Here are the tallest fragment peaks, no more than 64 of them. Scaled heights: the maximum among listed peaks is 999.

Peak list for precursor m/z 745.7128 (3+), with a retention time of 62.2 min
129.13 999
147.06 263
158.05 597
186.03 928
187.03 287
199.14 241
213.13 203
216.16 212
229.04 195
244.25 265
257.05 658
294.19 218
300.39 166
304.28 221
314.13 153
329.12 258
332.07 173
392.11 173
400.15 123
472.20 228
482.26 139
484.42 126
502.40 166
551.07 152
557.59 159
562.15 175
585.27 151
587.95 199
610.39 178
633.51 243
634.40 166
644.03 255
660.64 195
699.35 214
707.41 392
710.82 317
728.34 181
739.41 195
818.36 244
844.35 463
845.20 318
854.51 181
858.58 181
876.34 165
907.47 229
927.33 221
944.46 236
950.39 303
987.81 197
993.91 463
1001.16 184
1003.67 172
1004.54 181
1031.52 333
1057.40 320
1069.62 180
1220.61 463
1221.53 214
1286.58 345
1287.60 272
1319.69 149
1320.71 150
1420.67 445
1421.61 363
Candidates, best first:
* NAALNTMVTVYNVHGEQVFK, 99%
Modifications: none | Elemental formula: C99H155N27O30S | Bond coverage: 13 of 19 | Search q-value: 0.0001 | Residues the ladder does not order: N1-A2, L4-N5, M7-V8, G15-V18
Annotation: 147.06 y1, 294.19 y2, 707.41 y6, 844.35 y7, 472.20 y8++, 1057.40 y9, 1220.61 y10, 1319.69 y11, 1420.67 y12, 710.82 y12++, 551.07 y14+++, 876.34 y15++, 186.03 b2, 257.05 b3, 585.27 b6, 699.35 b7-NH3, 158.05 a2, 229.04 a3, 129.13 y1-H2O or b3++, 660.64 y11++ or y17+++, 845.20 y7 M+1, 1221.53 y10 M+1, 1320.71 y11 M+1, 1421.61 y12 M+1

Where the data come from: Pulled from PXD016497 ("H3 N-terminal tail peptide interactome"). Organism: Xenopus laevis. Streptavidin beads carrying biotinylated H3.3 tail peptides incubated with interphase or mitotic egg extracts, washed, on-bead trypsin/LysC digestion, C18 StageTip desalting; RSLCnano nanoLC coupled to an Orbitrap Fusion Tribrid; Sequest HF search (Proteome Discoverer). Sample conditions: material: egg extract; extract: biotinylated H3.3 N-terminal tail peptide pull-down, streptavidin beads. Protein cleavage by trypsin. Acquired with HCD fragmentation. Expect fragment mass errors of up to 0.5 m/z.